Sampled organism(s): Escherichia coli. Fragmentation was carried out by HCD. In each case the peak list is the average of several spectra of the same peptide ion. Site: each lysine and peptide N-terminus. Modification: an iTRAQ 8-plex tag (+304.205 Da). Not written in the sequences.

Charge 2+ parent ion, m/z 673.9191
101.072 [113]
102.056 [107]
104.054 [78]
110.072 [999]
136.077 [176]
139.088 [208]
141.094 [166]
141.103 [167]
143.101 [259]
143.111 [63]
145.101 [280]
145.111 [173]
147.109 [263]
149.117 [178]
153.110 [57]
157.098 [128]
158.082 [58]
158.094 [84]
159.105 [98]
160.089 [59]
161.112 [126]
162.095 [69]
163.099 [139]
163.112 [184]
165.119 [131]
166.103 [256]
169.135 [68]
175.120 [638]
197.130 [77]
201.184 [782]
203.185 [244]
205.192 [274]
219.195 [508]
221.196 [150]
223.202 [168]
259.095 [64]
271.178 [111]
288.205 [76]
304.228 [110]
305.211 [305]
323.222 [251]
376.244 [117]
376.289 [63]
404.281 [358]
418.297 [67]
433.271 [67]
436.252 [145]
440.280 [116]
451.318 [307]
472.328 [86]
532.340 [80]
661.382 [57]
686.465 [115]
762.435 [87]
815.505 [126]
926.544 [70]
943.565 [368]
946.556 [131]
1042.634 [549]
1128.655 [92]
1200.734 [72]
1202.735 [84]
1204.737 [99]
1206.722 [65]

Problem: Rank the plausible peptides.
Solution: VQETIAIIR
Assignment confidence: very strong, 99%
Lower-ranked matches: none

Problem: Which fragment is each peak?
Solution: 175.120 is y1; 288.205 is y2; 472.328 is y4; 686.465 is y6; 815.505 is y7; 943.565 is y8; 404.281 is b1; 532.340 is b2; 661.382 is b3; 762.435 is b4; 946.556 is b6; 158.094 is y1-NH3; 271.178 is y2-NH3; 926.544 is y8-NH3; 376.289 is a1; 101.072 is imm(Q); 102.056 is imm(E); 305.211 is intact tag

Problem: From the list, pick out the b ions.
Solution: b1, b2, b3, b4 and b6.

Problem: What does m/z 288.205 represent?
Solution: The peak at m/z 288.205 is y2: the last 2 residues (IR), charge 1+.

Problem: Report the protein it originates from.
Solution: Valine--pyruvate aminotransferase (avtA, P09053), residues 314 to 322.